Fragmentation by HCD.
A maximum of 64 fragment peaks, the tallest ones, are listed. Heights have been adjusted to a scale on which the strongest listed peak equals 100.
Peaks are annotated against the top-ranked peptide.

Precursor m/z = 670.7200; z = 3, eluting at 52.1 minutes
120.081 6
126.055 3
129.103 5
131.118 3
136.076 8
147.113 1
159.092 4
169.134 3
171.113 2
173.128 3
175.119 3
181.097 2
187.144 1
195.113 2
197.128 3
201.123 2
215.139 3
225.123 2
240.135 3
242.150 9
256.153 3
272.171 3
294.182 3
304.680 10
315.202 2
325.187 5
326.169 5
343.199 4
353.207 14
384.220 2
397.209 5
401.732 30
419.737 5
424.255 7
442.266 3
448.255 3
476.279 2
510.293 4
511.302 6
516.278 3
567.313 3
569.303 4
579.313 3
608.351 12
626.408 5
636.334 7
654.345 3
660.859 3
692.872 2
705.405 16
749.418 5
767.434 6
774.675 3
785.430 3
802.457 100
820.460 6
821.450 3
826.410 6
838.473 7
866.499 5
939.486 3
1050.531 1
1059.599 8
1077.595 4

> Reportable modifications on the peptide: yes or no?
The answer is no.

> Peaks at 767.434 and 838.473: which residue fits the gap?
The spacing comes out at 71.039. That corresponds to alanine (A), residue mass 71.037.

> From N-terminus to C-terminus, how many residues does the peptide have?
20 residues in total.

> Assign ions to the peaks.
y8 = 802.457, y8++ = 401.732, y7 = 705.405, y7++ = 353.207, y6 = 608.351, y6++ = 304.680, b2 = 242.150, y11 = 1059.599, b4-H2O = 424.255, b8 = 838.473, b7 = 767.434, b8-H2O = 820.460, y5 = 511.302, int(PVEA) = 397.209, b3-NH3 = 326.169, b3-H2O = 325.187, b7-H2O = 749.418, b11-H2O = 1077.595, b3 = 343.199, int(PVEAL) = 510.293, y8-NH3 = 785.430, y1 = 175.119, int(PVEALG) = 567.313, y5++ = 256.153, b4 = 442.266, int(PAA) = 240.135, int(VP-CO) = 169.134, y2 = 272.171, int(VP) = 197.128, int(TV-CO) = 173.128, int(TV) = 201.123, int(LG) = 171.113, a3 = 315.202, b2-NH3 = 225.123, int(PP) = 195.113

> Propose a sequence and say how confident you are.
LQTVPVEALGSLPPPPAAPR, 99%

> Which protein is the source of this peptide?
Lysosomal alpha-glucosidase (GAA, P10253), residues 775 to 794.

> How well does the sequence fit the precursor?
The error is +3.6 ppm relative to the theoretical m/z of 670.7176.

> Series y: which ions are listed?
y1, y2, y5, y6, y7, y8 and y11.